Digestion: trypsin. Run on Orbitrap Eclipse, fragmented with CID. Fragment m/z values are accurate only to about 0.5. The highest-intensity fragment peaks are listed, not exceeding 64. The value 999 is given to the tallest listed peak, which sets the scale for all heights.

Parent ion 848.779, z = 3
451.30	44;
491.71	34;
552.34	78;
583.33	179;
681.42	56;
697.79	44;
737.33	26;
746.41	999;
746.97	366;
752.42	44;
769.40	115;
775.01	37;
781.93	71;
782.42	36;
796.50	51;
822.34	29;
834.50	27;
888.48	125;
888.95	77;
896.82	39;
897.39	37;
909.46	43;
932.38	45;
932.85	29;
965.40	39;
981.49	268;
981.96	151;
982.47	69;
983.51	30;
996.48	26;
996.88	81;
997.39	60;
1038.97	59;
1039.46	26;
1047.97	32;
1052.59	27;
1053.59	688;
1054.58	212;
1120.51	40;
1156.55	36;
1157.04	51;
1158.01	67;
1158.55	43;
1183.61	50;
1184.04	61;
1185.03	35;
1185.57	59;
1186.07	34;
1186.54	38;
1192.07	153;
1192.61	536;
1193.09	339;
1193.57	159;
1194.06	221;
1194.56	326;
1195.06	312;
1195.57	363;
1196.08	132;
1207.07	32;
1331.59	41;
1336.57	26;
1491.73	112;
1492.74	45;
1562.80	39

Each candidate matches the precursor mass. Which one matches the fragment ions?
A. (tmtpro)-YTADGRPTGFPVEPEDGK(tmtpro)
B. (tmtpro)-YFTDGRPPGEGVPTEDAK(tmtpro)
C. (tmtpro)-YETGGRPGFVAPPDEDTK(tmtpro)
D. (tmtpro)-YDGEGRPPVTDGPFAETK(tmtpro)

Answer: D

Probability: 0.99
Fragment assignments: 451.30 [y1 +K(tmtpro)]; 552.34 [y2 +T]; 681.42 [y3 +E]; 752.42 [y4 +A]; 996.48 [y6 +PF]; 1053.59 [y7 +G]; 1562.80 [y12]; 781.93 [y12++]; 981.49 [y16++]; 583.33 [b2 +(tmtpro)-YD]; 769.40 [b4 +GE]; 491.71 [b6++ +GR]; 1491.73 [b11]; 746.41 [b11++]; 775.01 [b12++ +G]; 932.38 [b15++ +PFA]; 996.88 [b16++ +E]; 1158.55 [b8-H2O]; 1054.58 [y7 isotope]; 1492.74 [b11 isotope]